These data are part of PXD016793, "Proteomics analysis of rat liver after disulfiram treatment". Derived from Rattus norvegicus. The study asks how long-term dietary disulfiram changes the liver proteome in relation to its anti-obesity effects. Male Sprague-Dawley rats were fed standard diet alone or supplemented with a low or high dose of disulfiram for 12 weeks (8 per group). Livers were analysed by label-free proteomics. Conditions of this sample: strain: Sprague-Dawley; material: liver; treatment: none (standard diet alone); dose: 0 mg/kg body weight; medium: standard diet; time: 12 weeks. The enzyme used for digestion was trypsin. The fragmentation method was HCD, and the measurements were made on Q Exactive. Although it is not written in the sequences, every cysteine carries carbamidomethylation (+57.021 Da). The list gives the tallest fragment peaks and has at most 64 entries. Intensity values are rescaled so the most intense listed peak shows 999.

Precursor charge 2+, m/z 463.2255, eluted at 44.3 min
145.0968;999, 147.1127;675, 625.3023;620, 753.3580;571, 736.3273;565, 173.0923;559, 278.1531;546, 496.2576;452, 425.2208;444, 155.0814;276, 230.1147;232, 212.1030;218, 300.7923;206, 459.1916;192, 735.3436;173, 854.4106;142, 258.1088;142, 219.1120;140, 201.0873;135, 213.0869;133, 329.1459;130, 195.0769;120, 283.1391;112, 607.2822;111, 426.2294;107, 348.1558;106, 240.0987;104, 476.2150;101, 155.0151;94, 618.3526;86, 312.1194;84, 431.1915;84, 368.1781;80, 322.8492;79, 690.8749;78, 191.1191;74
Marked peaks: 145.0968 [a2], 147.1127 [y1], 155.0814 [b2-H2O], 173.0923 [b2], 191.1191 [int. AF-CO], 201.0873 [int. EA], 212.1030 [int. TQ-H2O], 219.1120 [int. AF], 230.1147 [int. TQ], 240.0987 [int. QE-H2O], 258.1088 [int. QE], 278.1531 [y2], 283.1391 [b3-H2O], 329.1459 [int. QEA], 348.1558 [int. EAF], 368.1781 [y6-H2O++], 425.2208 [y3], 476.2150 [int. QEAF], 496.2576 [y4], 625.3023 [y5], 735.3436 [y6-H2O], 736.3273 [y6-NH3], 753.3580 [y6], 854.4106 [y7]
Plausible peptides:
1. ATQEAFMK (prob. 99%)
Formula: C40H64N10O13S | Monoisotopic mass: 924.4375 Da | Precursor mass error: -1.1 ppm | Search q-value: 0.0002 | From protein: Fructose-bisphosphate aldolase B (Aldob, P00884) | Position in protein: 323-330 | Species: Rattus norvegicus